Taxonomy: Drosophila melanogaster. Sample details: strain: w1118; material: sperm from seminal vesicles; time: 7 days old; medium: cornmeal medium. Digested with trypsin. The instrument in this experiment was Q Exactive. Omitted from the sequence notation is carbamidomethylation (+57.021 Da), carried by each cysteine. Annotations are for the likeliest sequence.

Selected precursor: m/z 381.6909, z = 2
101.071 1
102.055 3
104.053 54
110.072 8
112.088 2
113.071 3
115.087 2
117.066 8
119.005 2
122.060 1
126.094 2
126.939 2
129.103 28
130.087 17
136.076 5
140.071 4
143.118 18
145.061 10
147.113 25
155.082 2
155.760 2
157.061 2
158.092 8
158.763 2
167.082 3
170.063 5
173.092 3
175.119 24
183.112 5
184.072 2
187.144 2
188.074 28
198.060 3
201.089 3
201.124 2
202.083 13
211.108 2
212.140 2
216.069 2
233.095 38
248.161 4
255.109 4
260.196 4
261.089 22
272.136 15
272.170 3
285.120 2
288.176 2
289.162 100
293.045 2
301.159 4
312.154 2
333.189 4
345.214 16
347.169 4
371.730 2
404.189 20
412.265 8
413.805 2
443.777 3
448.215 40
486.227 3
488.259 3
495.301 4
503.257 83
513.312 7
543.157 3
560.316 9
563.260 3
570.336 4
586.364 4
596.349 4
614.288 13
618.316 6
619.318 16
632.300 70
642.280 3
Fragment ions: 175.119 y1 +R; 347.169 y3 +GD; 448.215 y4 +T; 618.316 y6 +GL; 145.061 b2 +SG; 202.083 b3 +G; 158.092 y1-NH3; 272.136 y2-H2O; 184.072 b3-H2O; 117.066 a2; 112.088 R-NH3 immonium
Leading candidate: SGGLTGDR
Conf.: highly likely
Modifications: none; Chemical formula: C29H51N11O13; Theoretical neutral mass: 761.3668 Da; Explained intensity: 15%; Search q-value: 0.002; Source protein: Cytosol aminopeptidase (loopin-1, Q7K2S9); Protein positions: 427-434; Organism: Drosophila melanogaster; Neutral mass: 761.367 Da; Residues the ladder does not order: S1-G2, G6-D7